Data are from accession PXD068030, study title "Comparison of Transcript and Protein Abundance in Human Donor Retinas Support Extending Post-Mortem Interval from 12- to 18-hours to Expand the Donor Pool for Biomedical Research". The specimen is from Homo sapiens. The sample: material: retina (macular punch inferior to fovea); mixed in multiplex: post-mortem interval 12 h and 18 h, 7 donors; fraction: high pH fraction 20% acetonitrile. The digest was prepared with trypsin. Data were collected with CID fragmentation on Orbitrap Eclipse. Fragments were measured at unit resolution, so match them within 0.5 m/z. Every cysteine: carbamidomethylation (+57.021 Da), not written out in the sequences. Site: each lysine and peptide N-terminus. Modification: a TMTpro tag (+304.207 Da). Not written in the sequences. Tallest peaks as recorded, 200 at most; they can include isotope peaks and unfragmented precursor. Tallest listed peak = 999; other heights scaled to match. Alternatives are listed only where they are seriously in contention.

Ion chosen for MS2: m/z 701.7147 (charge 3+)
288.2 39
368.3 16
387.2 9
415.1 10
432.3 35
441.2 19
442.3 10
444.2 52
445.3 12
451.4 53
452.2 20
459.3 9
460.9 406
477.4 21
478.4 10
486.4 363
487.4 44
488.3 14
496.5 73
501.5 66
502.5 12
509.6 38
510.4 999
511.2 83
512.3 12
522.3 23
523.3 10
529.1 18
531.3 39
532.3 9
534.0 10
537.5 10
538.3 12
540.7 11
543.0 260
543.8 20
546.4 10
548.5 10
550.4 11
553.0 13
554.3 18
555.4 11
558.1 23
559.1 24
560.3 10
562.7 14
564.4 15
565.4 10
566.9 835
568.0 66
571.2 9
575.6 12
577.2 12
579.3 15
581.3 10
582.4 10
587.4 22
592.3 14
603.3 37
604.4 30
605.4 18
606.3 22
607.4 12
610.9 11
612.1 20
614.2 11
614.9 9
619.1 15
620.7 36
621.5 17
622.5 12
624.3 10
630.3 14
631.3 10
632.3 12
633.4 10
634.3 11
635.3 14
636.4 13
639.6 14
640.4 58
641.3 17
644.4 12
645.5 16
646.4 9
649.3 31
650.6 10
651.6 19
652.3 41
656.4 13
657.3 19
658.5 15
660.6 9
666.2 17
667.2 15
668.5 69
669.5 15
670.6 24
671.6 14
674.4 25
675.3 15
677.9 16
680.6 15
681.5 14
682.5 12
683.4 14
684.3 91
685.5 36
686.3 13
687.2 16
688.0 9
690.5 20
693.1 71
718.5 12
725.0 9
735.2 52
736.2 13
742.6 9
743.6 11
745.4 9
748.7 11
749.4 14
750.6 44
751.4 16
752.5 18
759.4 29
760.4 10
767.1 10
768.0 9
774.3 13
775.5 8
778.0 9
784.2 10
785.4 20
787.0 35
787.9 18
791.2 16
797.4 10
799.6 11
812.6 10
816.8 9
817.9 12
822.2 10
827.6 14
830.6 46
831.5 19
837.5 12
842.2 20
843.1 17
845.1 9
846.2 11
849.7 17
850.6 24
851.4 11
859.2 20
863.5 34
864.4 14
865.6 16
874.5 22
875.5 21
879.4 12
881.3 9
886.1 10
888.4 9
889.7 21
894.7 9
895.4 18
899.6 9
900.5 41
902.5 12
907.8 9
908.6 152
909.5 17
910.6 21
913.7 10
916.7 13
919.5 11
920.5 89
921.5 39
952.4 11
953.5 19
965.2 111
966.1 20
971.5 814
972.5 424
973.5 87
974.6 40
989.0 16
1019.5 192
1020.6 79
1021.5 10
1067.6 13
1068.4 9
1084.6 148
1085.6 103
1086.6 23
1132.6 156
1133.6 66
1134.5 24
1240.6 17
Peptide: TAEEQGVLPDDLSGVIR
Conf.: firm
Calculated monoisotopic mass: 2102.1180 Da; Intensity explained: 63%; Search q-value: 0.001; Source protein: Guanine nucleotide-binding protein G(i) subunit alpha-2 (GNAI2, P04899); Protein positions: 113-129; Precursor neutral mass: 2102.122 Da; Specificity: one end was not made by the enzyme
Peak labels:
| m/z | ion |
|---|---|
| 510.4 | b7++ |
| 566.9 | b8++ |
| 971.5 | y9 |
| 972.5 | y9 isotope |
| 460.9 | b6++ |
| 486.4 | y9++ |
| 543.0 | y10++ |
| 1019.5 | b7 |
| 1132.6 | b8 |
| 908.6 | b15++ |
| 1084.6 | y10 |
| 965.2 | b16++ |
| 1085.6 | y10 isotope |
| 920.5 | b6 |
| 1020.6 | b7 isotope |
| 1133.6 | b8 isotope |
| 444.2 | y4 |
| 921.5 | b6 isotope |
| 531.3 | y5 |
| 288.2 | y2 |
| 787.0 | b12++ |
| 863.5 | b5 |
| 759.4 | y7 |
| 606.3 | b3 |
| 874.5 | y8 |
| 864.4 | b5 isotope |
| 445.3 | y4 isotope |
| 607.4 | b3 isotope |
| 760.4 | y7 isotope |
| 532.3 | y5 isotope |